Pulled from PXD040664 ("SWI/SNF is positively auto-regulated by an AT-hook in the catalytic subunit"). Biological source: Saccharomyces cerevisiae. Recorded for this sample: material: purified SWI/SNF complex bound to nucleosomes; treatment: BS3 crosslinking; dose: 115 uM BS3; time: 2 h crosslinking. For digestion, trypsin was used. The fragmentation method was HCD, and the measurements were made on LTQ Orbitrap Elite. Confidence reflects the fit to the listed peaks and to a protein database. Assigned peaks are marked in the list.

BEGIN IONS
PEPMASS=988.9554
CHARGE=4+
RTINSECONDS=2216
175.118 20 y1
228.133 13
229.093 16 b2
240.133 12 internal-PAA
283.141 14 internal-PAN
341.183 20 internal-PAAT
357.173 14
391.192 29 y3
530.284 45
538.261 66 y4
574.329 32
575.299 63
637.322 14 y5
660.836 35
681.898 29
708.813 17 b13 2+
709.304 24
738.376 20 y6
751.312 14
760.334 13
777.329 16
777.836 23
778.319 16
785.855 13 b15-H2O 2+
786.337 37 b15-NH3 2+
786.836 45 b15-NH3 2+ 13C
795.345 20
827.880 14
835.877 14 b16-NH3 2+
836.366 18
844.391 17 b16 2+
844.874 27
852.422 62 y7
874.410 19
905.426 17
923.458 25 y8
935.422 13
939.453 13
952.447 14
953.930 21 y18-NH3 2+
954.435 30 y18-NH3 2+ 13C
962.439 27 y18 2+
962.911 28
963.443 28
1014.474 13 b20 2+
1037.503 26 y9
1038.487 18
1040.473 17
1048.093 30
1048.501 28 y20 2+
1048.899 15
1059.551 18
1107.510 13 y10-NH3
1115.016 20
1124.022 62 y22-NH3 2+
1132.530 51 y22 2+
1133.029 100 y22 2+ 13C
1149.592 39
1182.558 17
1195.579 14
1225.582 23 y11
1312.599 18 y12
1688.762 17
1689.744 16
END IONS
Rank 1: NNSN[+0.9840]NKTSNNNNVTAVPAATPANTNNSTSNANTVFSER as its M+2 isotope (15%); alternatively NNSNNKTSNNN[+0.9840]NVTAVPAATPANTNNSTSNANTVFSER as its M+2 isotope (15%); alternatively NNSNN[+0.9840]KTSNNNNVTAVPAATPANTNNSTSNANTVFSER as its M+2 isotope (15%); alternatively NNSNNKTSNN[+0.9840]NNVTAVPAATPANTNNSTSNANTVFSER as its M+2 isotope (15%)
Neutral mass: 3951.792 Da (M+2 peak)